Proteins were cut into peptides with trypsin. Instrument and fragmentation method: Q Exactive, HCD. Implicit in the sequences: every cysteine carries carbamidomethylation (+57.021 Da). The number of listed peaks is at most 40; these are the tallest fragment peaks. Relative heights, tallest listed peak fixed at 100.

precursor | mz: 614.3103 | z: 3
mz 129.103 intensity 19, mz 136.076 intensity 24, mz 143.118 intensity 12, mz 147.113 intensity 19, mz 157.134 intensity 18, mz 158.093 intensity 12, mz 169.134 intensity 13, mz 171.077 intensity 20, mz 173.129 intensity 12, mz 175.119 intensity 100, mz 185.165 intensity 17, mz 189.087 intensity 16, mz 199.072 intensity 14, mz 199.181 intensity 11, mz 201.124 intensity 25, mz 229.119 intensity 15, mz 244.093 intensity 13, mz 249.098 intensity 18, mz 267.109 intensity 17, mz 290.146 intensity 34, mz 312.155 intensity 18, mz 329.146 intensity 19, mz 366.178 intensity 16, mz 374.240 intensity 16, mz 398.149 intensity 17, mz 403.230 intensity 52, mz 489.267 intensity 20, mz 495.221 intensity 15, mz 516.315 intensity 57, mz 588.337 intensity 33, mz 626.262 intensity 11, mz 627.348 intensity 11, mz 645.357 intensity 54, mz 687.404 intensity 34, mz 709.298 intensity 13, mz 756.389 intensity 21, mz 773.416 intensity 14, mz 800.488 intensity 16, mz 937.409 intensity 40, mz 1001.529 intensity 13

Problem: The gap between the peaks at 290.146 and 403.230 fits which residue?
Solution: Gap: 113.084 | Match: leucine or isoleucine (L/I) | Residue mass: 113.084

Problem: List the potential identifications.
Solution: ESLMEHIDIQELIDR
Match confidence: confident

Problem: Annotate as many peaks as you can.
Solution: 175.119 is y1, 290.146 is y2, 403.230 is y3, 516.315 is y4, 645.357 is y5, 773.416 is y6, 1001.529 is y8, 158.093 is y1-NH3, 627.348 is y5-H2O, 199.072 is b2-H2O, 312.155 is b3-H2O, 709.298 is b6-H2O, 937.409 is b8-H2O, 189.087 is a2, 173.129 is internal SL-CO, 201.124 is internal SL, 229.119 is internal ID, 249.098 is internal EH-H2O, 267.109 is internal EH, 366.178 is internal HID, 398.149 is internal MEH, 495.221 is internal EHID

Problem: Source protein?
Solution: Fumarate hydratase class I (DYL72_00535, A0A289GCB4), residues 206 to 220 (not unique: other genes encoding it, 2).

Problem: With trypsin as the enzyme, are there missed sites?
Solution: There are none.